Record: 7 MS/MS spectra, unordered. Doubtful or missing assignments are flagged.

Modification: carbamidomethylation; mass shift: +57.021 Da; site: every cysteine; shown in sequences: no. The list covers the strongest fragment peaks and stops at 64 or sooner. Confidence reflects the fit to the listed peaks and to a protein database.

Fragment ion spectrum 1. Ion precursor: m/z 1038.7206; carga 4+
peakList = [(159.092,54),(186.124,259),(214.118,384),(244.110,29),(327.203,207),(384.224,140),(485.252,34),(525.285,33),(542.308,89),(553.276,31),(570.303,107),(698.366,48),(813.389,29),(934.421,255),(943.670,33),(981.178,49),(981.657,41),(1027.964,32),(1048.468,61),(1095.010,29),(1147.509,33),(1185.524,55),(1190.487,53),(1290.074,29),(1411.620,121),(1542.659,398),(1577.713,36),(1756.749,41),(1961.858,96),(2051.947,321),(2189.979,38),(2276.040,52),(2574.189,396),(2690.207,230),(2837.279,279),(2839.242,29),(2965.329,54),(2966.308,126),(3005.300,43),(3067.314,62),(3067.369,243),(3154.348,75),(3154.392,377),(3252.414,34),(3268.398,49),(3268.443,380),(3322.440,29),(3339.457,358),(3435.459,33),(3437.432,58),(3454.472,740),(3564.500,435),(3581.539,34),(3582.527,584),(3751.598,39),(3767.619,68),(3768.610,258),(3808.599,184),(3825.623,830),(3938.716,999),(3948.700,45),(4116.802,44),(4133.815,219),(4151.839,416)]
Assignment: NVLGWQDANSTEFDPTTSHPVVVDMPEHNPGQMGGTMR, probability 0.99
Mods: none; Share of listed intensity explained: 80%
Assignments:
934.421	y9
1048.468	y10
1185.524	y11
1411.620	y13
1542.659	y14
1756.749	y16
2051.947	y19
1095.010	y20++
2276.040	y21
2690.207	y25
2837.279	y26
2966.308	y27
3067.369	y28
3154.392	y29
3268.443	y30
3339.457	y31
3454.472	y32
3582.527	y33
3768.610	y34
3825.623	y35
3938.716	y36
214.118	b2
327.203	b3
384.224	b4
570.303	b5
698.366	b6
813.389	b7
3322.440	y31-NH3
3751.598	y34-NH3
3808.599	y35-NH3
553.276	b5-NH3
186.124	a2
542.308	a5
4151.839	p
244.110	internal GW
485.252	internal LGWQ
159.092	Imm-W

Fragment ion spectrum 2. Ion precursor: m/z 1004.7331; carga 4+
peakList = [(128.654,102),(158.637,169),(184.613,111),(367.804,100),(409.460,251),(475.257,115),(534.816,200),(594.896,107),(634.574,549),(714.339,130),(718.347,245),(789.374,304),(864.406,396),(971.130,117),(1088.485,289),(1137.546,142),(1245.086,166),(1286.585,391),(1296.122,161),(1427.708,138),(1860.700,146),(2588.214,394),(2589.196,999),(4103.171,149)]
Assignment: FREIQQELSSGRNEGQLNGETNTPIEGNQAGDAAASAR, probability 0.60
Assignments:
475.257	y5
718.347	y8
789.374	y9
1088.485	y12
714.339	y15++
2589.196	b23
1286.585	b23-NH3++

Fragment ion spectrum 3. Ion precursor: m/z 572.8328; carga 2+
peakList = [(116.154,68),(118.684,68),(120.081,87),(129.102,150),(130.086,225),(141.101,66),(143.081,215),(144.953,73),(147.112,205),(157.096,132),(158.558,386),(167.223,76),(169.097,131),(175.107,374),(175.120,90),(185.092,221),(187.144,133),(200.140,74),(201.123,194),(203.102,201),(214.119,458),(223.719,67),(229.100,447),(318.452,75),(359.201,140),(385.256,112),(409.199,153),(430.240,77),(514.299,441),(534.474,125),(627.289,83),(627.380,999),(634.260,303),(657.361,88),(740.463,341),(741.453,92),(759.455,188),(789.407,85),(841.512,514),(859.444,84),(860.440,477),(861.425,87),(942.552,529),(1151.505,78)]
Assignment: TTTTLIEPIR, probability 0.99
Mods: none; Share of listed intensity explained: 41%
Assignments:
175.120	y1
385.256	y3
514.299	y4
627.380	y5
740.463	y6
841.512	y7
942.552	y8
203.102	b2
185.092	b2-H2O
175.107	a2

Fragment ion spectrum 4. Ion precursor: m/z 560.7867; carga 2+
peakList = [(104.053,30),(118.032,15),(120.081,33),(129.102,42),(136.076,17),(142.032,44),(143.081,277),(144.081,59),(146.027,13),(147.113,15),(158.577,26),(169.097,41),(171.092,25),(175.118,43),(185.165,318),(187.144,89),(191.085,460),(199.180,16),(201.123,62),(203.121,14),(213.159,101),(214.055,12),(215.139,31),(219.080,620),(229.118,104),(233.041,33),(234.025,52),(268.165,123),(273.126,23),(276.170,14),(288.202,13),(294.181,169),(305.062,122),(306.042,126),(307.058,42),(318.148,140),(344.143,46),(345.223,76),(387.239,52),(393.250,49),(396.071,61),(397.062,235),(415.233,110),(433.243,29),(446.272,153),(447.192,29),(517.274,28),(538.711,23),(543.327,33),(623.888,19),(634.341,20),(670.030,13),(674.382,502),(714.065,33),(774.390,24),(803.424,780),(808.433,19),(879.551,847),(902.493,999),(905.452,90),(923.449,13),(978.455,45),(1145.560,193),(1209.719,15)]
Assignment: SMVEDITGLR, probability 0.98
Mods: none; Share of listed intensity explained: 53%
Assignments:
175.118	y1
288.202	y2
345.223	y3
446.272	y4
674.382	y6
803.424	y7
902.493	y8
517.274	y9++
219.080	b2
318.148	b3
447.192	b4
191.085	a2
187.144	internal IT-CO
201.123	internal VE-CO
215.139	internal IT
229.118	internal VE
344.143	internal VED
104.053	Imm-M

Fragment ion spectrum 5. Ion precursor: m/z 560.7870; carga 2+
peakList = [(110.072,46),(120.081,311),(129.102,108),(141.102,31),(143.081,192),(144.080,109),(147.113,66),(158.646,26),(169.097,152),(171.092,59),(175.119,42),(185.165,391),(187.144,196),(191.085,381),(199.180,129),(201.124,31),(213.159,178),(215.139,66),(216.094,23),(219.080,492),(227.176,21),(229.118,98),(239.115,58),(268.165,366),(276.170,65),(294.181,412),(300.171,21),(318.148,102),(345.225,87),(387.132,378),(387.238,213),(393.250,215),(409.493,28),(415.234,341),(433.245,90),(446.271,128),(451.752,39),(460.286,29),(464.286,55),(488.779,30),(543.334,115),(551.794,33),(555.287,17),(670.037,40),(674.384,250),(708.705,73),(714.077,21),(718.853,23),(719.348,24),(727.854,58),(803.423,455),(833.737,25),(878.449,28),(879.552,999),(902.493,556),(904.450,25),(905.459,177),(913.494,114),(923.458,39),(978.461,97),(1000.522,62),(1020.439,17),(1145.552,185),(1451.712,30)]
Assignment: SMVEDITGLR, probability 0.85
Mods: none; Share of listed intensity explained: 27%
Assignments:
175.119	y1
345.225	y3
446.271	y4
674.384	y6
803.423	y7
902.493	y8
451.752	y8++
219.080	b2
318.148	b3
191.085	a2

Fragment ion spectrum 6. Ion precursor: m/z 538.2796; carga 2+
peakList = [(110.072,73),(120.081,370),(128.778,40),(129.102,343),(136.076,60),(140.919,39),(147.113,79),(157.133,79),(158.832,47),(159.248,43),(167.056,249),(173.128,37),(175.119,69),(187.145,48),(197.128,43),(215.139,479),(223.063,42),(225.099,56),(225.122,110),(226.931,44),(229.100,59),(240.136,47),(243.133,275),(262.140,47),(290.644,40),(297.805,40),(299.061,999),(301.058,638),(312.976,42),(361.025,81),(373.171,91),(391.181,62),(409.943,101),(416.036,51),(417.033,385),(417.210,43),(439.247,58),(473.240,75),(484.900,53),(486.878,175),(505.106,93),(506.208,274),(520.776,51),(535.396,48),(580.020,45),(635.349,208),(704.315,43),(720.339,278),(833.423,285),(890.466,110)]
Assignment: not identified

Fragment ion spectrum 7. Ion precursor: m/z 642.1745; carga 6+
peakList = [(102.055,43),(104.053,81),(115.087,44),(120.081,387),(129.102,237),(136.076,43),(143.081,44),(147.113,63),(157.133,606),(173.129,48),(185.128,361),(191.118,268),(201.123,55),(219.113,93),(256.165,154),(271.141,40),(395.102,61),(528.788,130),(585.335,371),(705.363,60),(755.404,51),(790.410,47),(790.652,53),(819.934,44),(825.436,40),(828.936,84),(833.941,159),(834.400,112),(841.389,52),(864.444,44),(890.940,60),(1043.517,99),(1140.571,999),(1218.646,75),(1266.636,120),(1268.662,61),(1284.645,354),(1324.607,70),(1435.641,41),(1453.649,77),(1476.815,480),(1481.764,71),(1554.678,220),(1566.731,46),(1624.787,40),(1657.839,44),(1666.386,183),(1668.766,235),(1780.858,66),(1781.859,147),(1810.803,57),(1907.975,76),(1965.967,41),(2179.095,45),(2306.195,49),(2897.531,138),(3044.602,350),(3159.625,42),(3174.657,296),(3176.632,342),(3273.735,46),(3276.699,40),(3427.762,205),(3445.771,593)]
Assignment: ALAFNGVMFGDRPLKINHSNNAIVKPPEMTPQAAAK, probability 0.90
Mods: none; Share of listed intensity explained: 55%
Assignments:
147.113	y1
585.335	y6
1043.517	y10
1140.571	y11
1268.662	y12
2897.531	y27
3044.602	y28
3445.771	y32
185.128	b2
256.165	b3
129.102	y1-H2O
201.123	y2-NH3
3427.762	y32-H2O
157.133	a2
115.087	internal AA-CO
143.081	internal AA
191.118	internal AF-CO
219.113	internal AF
271.141	internal NGV
102.055	Imm-E
104.053	Imm-M
120.081	Imm-F

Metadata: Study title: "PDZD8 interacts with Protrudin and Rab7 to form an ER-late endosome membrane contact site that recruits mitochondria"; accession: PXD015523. Taxon: Homo sapiens. The peptides come from proteins digested with trypsin. Instrument: Q Exactive Plus. Fragment m/z values are singly charged equivalents where a charge could be assigned, and as recorded otherwise.